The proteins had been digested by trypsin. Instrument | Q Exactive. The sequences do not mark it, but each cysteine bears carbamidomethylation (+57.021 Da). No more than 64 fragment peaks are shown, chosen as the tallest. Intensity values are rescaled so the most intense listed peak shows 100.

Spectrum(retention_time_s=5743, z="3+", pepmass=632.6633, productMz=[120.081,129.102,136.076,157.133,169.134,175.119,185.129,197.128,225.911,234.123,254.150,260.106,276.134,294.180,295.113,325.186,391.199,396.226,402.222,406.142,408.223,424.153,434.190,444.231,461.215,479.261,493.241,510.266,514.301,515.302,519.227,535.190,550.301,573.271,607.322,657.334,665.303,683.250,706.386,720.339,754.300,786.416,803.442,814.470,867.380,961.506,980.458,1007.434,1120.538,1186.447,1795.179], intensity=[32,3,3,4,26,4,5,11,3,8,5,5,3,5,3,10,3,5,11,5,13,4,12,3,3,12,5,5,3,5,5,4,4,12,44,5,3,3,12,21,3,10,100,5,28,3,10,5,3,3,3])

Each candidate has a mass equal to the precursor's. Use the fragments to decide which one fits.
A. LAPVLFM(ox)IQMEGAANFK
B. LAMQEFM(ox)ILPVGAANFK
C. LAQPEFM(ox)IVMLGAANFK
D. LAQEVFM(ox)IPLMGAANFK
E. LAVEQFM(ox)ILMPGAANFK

Result: B, LAMQEFM(ox)ILPVGAANFK.

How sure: 99%
Matched peaks: y8 (803.442), y6 (607.322), immonium F (120.081), b7 (867.380), PV-CO internal (169.134), b6 (720.339), y3 (408.223), y7 (706.386), b5 (573.271), y4 (479.261), y8²⁺ (402.222), PV internal (197.128), b8 (980.458), y8-NH3 (786.416), PVGA internal (325.186), PVGAAN internal (510.266), PVGAA internal (396.226), MQ internal (260.106), PVG internal (254.150), y10²⁺ (515.302), EFM(ox)-H2O internal (406.142), y2 (294.180), b2 (185.129), y5 (550.301), a2 (157.133), EFM(ox) internal (424.153), FM(ox) internal (295.113), y3-NH3 (391.199), b4 (444.231), y1-H2O (129.102)